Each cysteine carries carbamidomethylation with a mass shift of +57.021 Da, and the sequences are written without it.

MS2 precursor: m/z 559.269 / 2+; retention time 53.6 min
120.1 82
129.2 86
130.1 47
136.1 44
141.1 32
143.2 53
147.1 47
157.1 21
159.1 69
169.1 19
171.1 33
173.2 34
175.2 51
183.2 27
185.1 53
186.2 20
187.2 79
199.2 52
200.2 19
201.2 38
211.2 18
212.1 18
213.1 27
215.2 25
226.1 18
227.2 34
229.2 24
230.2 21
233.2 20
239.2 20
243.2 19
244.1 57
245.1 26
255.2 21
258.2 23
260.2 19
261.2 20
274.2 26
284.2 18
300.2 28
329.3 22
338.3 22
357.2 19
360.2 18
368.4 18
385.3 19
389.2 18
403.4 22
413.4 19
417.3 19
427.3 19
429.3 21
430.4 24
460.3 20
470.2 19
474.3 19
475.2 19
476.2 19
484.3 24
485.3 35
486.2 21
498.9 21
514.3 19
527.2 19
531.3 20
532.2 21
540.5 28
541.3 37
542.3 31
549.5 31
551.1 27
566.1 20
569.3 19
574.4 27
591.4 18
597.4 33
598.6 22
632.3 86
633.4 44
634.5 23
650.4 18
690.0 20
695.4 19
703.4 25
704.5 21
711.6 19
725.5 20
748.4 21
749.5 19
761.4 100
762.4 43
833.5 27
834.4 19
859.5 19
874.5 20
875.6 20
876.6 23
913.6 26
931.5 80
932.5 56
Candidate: GEGLEFFYR
Estimated confidence: confident, 99%
Close rivals: nothing close
Bonds covered: 7 of 8
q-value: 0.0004
Protein: Uncharacterized protein (A0A913XAC3)
Location: 131-139
Protein's organism: Exaiptasia diaphana
Precursor neutral mass: 1116.523 Da
Stretches of unproven order: G1-E2
Labelled peaks:
120.1 → imm. F
136.1 → imm. Y
157.1 → y1-H2O+
159.1 → a2+
169.1 → b2-H2O+
175.2 → y1+
187.2 → b2+
226.1 → b3-H2O+
244.1 → b3+
338.3 → y2+
357.2 → b4+
485.3 → y3+
632.3 → y4+
761.4 → y5+
762.4 → y5+ 13C
874.5 → y6+
931.5 → y7+
932.5 → y7+ 13C

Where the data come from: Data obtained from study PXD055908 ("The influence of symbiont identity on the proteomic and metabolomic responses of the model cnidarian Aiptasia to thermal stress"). Derived from Exaiptasia diaphana. Sample details: material: host tissue fraction (symbionts removed). Peptides were produced with trypsin as the protease. Fragmentation: HCD; instrument: Orbitrap Fusion Lumos. Fragment tolerance: 0.5 m/z.